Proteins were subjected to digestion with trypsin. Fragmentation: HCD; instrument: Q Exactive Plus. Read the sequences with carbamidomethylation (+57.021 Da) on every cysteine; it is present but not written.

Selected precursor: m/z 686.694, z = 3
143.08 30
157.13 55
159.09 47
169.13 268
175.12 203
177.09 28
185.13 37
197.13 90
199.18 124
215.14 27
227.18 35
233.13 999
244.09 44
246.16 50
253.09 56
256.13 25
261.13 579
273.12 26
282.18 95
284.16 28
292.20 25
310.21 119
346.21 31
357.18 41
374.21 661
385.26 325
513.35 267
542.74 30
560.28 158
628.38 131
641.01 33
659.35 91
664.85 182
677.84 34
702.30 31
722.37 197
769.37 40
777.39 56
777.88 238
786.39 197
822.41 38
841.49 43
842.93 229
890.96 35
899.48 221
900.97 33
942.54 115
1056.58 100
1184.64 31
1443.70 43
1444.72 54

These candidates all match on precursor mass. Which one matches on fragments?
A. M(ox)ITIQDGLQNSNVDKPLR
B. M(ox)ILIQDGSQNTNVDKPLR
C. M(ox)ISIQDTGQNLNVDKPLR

Answer: B
Ion matches (b and y): 7 for A, 16 for B and 7 for C.

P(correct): 0.99
Fragment assignments: {"a2": 233.13, "b3": 374.21, "b2": 261.13, "y3": 385.26, "y4": 513.35, "y14-NH3^2": 777.88, "y15^2": 842.93, "y16^2": 899.48, "y1": 175.12, "y13^2": 722.37, "y14^2": 786.39, "y12^2": 664.85, "y5": 628.38, "int(IL-CO)": 199.18, "b3-CH4SO": 310.21, "y8": 942.54, "y9": 1056.58, "b2-CH4SO": 197.13, "y14-H2O^2": 777.39, "int(QD)": 244.09, "y13": 1443.70, "y7": 841.49, "int(IQD)": 357.18, "y16-NH3^2": 890.96, "int(IL)": 227.18, "a3": 346.21, "y10": 1184.64, "int(GSQ)": 273.12}